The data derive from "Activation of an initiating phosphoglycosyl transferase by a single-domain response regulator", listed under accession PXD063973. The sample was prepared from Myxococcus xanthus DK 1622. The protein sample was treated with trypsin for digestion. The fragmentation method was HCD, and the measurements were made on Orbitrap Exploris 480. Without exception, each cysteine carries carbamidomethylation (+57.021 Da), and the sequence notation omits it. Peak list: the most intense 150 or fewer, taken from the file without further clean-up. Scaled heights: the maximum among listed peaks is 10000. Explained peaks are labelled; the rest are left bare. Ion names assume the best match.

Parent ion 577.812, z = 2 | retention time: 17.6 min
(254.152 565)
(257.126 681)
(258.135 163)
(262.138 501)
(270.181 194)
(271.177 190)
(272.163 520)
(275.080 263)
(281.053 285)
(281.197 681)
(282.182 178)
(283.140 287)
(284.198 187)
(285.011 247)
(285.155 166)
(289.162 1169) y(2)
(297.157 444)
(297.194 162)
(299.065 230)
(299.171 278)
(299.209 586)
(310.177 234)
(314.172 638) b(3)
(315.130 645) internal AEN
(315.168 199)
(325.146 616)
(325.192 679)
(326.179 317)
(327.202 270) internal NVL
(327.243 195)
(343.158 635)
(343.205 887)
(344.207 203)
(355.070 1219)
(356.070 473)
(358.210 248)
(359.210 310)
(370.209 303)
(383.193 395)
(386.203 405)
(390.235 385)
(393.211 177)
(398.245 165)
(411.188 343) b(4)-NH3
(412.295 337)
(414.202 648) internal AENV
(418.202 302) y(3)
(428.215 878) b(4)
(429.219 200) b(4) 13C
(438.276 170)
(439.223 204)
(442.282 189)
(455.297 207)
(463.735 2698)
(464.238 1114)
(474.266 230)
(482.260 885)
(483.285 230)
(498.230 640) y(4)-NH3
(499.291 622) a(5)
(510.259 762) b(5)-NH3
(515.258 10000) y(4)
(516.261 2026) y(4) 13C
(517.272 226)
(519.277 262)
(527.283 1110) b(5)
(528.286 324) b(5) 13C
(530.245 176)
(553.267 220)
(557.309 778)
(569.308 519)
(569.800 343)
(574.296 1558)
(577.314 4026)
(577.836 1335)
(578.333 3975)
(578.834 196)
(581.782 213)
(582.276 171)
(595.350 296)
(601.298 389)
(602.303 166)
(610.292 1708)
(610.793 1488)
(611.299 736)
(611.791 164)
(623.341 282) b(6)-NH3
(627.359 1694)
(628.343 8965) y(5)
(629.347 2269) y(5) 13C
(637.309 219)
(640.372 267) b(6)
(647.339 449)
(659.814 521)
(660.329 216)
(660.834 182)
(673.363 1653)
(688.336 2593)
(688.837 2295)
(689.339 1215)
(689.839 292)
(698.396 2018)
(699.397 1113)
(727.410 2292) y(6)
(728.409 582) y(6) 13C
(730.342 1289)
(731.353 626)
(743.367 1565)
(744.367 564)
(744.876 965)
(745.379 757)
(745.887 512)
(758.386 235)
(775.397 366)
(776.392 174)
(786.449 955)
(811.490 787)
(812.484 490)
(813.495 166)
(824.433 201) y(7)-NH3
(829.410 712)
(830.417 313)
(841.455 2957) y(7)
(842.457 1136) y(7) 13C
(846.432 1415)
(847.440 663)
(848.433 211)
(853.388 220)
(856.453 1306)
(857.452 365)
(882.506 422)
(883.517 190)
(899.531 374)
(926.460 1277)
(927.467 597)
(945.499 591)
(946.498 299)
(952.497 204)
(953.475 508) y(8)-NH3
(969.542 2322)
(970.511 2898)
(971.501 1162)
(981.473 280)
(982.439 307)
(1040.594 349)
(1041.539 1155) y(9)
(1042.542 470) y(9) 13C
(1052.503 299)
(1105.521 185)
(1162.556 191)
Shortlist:
  LAENVLPENR (99%)
Modified residues: none
Elemental formula: C49H83N15O17
Intensity explained: 34%
Protein match: Membrane protein (MXAN_4735, Q1D376)
Residues: 111-120
Taxon: Myxococcus xanthus
Observed mass: 1153.609 Da